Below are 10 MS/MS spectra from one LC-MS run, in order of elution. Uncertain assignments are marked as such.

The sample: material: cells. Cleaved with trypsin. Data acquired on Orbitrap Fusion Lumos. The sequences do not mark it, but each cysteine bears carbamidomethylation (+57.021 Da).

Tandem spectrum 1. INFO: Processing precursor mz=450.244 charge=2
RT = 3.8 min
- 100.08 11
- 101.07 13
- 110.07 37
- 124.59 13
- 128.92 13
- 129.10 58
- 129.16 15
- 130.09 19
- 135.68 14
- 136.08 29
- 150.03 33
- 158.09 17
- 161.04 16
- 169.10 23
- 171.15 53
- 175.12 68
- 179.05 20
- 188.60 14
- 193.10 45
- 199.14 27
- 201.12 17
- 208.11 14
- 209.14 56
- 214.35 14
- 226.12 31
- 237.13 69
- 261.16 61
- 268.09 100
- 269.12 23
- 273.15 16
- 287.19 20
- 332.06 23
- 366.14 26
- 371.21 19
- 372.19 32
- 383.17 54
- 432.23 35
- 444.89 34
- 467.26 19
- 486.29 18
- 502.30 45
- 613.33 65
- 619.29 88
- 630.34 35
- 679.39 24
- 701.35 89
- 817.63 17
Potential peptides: unidentified
Measured neutral mass: 898.473 Da

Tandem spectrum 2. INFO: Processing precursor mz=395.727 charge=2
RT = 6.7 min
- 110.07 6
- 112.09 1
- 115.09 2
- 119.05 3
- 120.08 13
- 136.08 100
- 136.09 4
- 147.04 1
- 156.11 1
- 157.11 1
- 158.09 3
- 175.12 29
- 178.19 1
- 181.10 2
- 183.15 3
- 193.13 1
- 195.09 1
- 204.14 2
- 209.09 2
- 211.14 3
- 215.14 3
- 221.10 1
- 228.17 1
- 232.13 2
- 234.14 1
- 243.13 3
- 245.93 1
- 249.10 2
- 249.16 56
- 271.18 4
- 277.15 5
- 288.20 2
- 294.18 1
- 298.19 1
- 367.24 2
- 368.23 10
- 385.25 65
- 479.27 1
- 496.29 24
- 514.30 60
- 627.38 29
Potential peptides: no peptide assigned
Measured neutral mass: 789.439 Da

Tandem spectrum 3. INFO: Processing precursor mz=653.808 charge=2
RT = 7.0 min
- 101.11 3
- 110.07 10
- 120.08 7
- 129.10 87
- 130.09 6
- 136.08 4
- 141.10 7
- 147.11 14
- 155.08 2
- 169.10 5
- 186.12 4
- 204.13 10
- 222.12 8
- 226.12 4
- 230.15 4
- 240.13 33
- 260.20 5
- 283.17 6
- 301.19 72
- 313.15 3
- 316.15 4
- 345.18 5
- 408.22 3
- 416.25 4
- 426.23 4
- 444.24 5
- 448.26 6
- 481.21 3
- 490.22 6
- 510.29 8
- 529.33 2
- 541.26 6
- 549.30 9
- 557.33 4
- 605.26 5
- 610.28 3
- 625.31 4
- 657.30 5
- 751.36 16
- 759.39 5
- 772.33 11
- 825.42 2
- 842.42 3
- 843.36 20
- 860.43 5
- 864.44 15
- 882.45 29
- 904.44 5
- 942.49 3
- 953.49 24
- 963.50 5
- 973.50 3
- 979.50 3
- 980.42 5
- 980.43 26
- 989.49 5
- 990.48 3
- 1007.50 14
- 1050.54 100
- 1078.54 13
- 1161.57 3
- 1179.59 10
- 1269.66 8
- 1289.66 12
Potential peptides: none found
Measured neutral mass: 1305.601 Da

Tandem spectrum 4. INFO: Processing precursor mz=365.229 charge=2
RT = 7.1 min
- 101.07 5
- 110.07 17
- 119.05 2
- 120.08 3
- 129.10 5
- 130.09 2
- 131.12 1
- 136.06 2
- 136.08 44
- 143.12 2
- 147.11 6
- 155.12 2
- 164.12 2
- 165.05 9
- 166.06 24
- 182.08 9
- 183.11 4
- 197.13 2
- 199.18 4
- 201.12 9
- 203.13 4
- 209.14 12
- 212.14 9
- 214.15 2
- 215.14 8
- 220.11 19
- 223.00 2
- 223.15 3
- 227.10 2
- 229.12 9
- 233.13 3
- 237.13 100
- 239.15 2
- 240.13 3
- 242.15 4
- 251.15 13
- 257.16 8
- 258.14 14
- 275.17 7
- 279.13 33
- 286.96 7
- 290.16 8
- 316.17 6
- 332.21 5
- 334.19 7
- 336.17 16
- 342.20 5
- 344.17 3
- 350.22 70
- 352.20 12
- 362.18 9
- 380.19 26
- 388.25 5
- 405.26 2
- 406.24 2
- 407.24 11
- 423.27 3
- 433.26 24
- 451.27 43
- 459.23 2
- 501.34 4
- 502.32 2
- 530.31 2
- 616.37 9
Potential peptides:
1. IDIIAGK, likely, 75%
2. something unlisted, long shot, 25%
Measured neutral mass: 728.443 Da
Assigned peaks:
- 101.07 5 <unassigned>
- 110.07 17 <unassigned>
- 119.05 2 <unassigned>
- 120.08 3 <unassigned>
- 129.10 5 <y(1)-H2O>
- 130.09 2 <y(1)-NH3>
- 131.12 1 <unassigned>
- 136.06 2 <unassigned>
- 136.08 44 <unassigned>
- 143.12 2 <unassigned>
- 147.11 6 <y(1)>
- 155.12 2 <unassigned>
- 164.12 2 <unassigned>
- 165.05 9 <unassigned>
- 166.06 24 <unassigned>
- 182.08 9 <unassigned>
- 183.11 4 <unassigned>
- 197.13 2 <unassigned>
- 199.18 4 <unassigned>
- 201.12 9 <a(2)>
- 203.13 4 <unassigned>
- 209.14 12 <unassigned>
- 212.14 9 <unassigned>
- 214.15 2 <unassigned>
- 215.14 8 <unassigned>
- 220.11 19 <unassigned>
- 223.00 2 <unassigned>
- 223.15 3 <unassigned>
- 227.10 2 <unassigned>
- 229.12 9 <b(2)>
- 233.13 3 <unassigned>
- 237.13 100 <unassigned>
- 239.15 2 <unassigned>
- 240.13 3 <unassigned>
- 242.15 4 <unassigned>
- 251.15 13 <unassigned>
- 257.16 8 <y(3)-H2O>
- 258.14 14 <y(3)-NH3>
- 275.17 7 <y(3)>
- 279.13 33 <unassigned>
- 286.96 7 <unassigned>
- 290.16 8 <unassigned>
- 316.17 6 <unassigned>
- 332.21 5 <unassigned>
- 334.19 7 <unassigned>
- 336.17 16 <unassigned>
- 342.20 5 <b(3)>
- 344.17 3 <unassigned>
- 350.22 70 <unassigned>
- 352.20 12 <unassigned>
- 362.18 9 <unassigned>
- 380.19 26 <unassigned>
- 388.25 5 <y(4)>
- 405.26 2 <unassigned>
- 406.24 2 <unassigned>
- 407.24 11 <unassigned>
- 423.27 3 <unassigned>
- 433.26 24 <unassigned>
- 451.27 43 <unassigned>
- 459.23 2 <unassigned>
- 501.34 4 <y(5)>
- 502.32 2 <unassigned>
- 530.31 2 <unassigned>
- 616.37 9 <y(6)>

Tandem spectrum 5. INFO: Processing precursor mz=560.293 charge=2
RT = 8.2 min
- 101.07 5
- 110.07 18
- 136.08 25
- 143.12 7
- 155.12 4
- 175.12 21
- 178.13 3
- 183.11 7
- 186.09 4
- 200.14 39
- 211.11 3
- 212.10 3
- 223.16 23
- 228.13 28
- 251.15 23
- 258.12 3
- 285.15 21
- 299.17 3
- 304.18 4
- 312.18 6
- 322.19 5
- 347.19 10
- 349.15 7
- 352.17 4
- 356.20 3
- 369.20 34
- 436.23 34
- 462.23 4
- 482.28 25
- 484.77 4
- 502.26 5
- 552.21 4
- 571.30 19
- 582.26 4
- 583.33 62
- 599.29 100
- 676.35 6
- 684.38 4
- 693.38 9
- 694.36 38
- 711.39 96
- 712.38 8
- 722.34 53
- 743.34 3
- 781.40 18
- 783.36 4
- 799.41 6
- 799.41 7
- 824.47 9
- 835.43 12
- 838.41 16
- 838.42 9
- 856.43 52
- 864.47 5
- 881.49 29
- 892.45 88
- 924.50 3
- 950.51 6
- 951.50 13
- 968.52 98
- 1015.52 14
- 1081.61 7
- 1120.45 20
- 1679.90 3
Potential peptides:
1. NLGLYGPTER, very likely, 85%
2. something unlisted, long shot, 15%
Elemental formula: C49H78N14O16; Calculated monoisotopic mass: 1118.5720 Da; Measured neutral mass: 1118.571 Da
Assigned peaks:
- 101.07 5 <unassigned>
- 110.07 18 <unassigned>
- 136.08 25 <immonium Y>
- 143.12 7 <unassigned>
- 155.12 4 <unassigned>
- 175.12 21 <y(1)>
- 178.13 3 <unassigned>
- 183.11 7 <unassigned>
- 186.09 4 <unassigned>
- 200.14 39 <a(2)>
- 211.11 3 <b(2)-NH3>
- 212.10 3 <unassigned>
- 223.16 23 <unassigned>
- 228.13 28 <b(2)>
- 251.15 23 <unassigned>
- 258.12 3 <unassigned>
- 285.15 21 <b(3)>
- 299.17 3 <unassigned>
- 304.18 4 <unassigned>
- 312.18 6 <unassigned>
- 322.19 5 <unassigned>
- 347.19 10 <unassigned>
- 349.15 7 <unassigned>
- 352.17 4 <unassigned>
- 356.20 3 <unassigned>
- 369.20 34 <unassigned>
- 436.23 34 <unassigned>
- 462.23 4 <unassigned>
- 482.28 25 <unassigned>
- 484.77 4 <unassigned>
- 502.26 5 <y(4)>
- 552.21 4 <unassigned>
- 571.30 19 <unassigned>
- 582.26 4 <unassigned>
- 583.33 62 <unassigned>
- 599.29 100 <unassigned>
- 676.35 6 <unassigned>
- 684.38 4 <unassigned>
- 693.38 9 <unassigned>
- 694.36 38 <unassigned>
- 711.39 96 <unassigned>
- 712.38 8 <unassigned>
- 722.34 53 <y(6)>
- 743.34 3 <unassigned>
- 781.40 18 <unassigned>
- 783.36 4 <unassigned>
- 799.41 6 <b(8)-NH3>
- 799.41 7 <unassigned>
- 824.47 9 <unassigned>
- 835.43 12 <y(7)>
- 838.41 16 <unassigned>
- 838.42 9 <unassigned>
- 856.43 52 <unassigned>
- 864.47 5 <unassigned>
- 881.49 29 <unassigned>
- 892.45 88 <y(8)>
- 924.50 3 <unassigned>
- 950.51 6 <unassigned>
- 951.50 13 <unassigned>
- 968.52 98 <unassigned>
- 1015.52 14 <unassigned>
- 1081.61 7 <unassigned>
- 1120.45 20 <unassigned>
- 1679.90 3 <unassigned>

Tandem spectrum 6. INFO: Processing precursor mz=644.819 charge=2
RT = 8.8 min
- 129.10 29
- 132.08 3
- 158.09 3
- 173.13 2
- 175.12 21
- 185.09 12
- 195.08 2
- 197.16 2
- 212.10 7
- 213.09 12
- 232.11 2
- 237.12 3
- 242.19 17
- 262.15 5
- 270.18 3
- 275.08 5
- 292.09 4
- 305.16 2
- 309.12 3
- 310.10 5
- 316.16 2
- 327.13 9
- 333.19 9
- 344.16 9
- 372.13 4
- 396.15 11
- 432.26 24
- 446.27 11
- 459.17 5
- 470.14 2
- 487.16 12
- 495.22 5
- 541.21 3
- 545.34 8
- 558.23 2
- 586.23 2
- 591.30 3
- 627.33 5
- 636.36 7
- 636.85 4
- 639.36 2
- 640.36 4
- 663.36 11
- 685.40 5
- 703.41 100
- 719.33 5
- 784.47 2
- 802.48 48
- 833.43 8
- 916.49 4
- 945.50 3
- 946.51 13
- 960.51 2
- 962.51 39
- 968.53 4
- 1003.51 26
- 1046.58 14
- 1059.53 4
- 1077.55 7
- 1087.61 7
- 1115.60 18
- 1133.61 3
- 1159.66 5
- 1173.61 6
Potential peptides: no confident match
Measured neutral mass: 1287.623 Da

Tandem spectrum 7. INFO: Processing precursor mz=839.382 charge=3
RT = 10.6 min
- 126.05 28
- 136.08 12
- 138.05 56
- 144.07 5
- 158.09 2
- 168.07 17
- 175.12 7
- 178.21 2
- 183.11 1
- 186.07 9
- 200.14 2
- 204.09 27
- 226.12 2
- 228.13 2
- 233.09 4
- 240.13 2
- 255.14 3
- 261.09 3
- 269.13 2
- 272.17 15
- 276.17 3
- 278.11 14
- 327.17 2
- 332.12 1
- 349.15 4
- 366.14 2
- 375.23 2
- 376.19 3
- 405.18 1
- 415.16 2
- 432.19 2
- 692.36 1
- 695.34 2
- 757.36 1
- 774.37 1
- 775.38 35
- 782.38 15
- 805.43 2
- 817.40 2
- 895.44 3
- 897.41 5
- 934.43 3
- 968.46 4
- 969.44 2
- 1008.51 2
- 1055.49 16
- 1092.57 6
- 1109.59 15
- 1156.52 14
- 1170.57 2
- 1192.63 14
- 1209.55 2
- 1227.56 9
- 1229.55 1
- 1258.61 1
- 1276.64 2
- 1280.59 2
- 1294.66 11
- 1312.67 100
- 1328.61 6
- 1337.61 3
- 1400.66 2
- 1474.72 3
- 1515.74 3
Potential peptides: no peptide assigned
Measured neutral mass: 2515.124 Da

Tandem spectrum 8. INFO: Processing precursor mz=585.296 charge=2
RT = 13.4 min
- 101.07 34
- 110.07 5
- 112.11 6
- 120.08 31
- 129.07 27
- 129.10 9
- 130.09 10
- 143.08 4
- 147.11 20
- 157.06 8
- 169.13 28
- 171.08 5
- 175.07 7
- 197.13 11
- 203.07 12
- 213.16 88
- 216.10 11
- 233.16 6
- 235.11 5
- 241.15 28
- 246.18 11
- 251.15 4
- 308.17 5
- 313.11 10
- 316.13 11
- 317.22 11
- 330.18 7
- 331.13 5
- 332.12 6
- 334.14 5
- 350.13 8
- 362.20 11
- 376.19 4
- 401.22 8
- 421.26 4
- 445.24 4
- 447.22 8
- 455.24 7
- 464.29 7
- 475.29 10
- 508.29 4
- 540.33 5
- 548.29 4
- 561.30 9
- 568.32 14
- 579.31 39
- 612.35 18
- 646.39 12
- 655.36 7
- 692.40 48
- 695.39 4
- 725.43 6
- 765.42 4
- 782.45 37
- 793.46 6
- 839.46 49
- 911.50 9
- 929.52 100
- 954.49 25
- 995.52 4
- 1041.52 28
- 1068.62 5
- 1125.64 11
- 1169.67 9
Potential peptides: no confident match
Measured neutral mass: 1168.577 Da

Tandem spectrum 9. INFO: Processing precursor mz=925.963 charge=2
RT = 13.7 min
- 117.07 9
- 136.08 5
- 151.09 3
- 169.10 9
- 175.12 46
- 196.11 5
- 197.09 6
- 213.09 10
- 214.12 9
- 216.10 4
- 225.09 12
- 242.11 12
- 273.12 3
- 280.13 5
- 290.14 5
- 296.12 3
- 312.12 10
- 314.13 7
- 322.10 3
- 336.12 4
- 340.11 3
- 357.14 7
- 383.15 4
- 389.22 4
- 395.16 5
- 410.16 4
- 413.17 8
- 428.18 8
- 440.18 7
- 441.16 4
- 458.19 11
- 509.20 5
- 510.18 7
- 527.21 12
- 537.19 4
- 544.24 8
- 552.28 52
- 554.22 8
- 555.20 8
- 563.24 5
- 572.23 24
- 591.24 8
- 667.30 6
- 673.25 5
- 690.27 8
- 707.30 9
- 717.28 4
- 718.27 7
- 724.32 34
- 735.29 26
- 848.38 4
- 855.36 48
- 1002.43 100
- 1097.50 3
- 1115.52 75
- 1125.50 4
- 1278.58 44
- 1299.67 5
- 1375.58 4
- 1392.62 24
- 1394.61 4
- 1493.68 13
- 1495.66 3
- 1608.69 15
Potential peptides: unassigned
Measured neutral mass: 1849.911 Da

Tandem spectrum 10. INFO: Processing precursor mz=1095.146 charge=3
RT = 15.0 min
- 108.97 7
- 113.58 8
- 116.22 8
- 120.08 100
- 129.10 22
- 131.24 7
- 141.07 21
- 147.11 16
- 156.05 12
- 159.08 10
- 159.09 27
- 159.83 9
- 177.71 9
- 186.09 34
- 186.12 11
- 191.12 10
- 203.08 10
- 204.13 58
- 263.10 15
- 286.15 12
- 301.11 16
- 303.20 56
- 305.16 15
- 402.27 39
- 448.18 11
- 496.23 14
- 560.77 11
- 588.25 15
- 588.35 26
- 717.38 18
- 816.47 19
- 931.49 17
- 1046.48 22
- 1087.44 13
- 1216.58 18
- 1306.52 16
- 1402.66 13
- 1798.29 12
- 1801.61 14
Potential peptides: no confident match
Measured neutral mass: 3282.416 Da